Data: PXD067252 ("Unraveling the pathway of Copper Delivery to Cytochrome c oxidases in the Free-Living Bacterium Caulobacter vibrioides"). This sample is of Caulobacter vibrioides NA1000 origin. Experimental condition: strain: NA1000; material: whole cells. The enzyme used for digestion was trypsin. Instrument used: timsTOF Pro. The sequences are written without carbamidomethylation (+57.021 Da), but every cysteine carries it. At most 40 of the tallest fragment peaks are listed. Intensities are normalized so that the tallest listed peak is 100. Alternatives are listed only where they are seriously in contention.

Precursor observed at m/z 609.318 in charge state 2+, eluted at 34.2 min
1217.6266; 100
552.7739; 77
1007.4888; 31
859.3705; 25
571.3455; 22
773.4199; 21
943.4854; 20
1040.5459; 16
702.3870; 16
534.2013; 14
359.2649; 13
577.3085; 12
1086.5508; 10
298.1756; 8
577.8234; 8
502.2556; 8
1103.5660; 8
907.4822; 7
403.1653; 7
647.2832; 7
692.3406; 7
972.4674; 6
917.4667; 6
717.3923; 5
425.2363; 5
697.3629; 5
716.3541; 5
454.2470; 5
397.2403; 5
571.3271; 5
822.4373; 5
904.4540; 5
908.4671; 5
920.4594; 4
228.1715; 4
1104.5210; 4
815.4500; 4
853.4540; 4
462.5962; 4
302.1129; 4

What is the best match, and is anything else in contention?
{"IPSM[Oxidation]AMPDLVK": 0.99}

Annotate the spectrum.
228.1715 is y2-H2O; 298.1756 is b3; 359.2649 is y3; 403.1653 is internal PSM[Oxidation]A; 425.2363 is internal PDLV; 534.2013 is internal PSM[Oxidation]AM; 552.7739 is y10^2; 571.3455 is y5; 647.2832 is b6; 702.3870 is y6; 773.4199 is y7; 859.3705 is b8; 920.4594 is y8; 943.4854 is y9-CH4SO; 972.4674 is b9; 1007.4888 is y9; 1040.5459 is y10-CH4SO; 1217.6266 is prec